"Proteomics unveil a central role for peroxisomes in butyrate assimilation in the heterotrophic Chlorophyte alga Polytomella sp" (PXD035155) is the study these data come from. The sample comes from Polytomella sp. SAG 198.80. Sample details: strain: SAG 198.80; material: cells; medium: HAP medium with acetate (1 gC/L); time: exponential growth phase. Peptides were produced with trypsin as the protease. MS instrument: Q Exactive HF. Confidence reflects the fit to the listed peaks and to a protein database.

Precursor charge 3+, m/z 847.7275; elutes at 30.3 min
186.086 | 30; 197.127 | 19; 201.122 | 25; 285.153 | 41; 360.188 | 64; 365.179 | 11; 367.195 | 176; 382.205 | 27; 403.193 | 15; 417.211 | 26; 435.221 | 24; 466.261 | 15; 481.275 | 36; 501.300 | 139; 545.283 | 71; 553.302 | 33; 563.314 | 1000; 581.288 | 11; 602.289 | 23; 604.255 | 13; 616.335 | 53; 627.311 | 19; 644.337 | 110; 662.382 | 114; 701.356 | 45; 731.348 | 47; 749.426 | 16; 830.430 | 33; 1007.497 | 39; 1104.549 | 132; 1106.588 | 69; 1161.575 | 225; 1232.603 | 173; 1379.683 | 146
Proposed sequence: DLNQETSQM[+15.9949]VFAGPYLDDPKEK
ID confidence: 0.90
Chemical formula: C110H169N27O40S | Calculated mass: 2540.1741 Da | Error: -5.3 ppm | Precursor neutral mass: 2540.161 Da | Residues whose order the peaks leave open: D1-V10, Y15-L16, P19-K22
Fragment ions:
- 501.300: y4
- 616.335: y5
- 731.348: y6
- 1007.497: y8
- 1104.549: y9
- 1161.575: y10
- 581.288: y10 2+
- 1232.603: y11
- 1379.683: y12
- 201.122: a2
- 604.255: PYLDD internal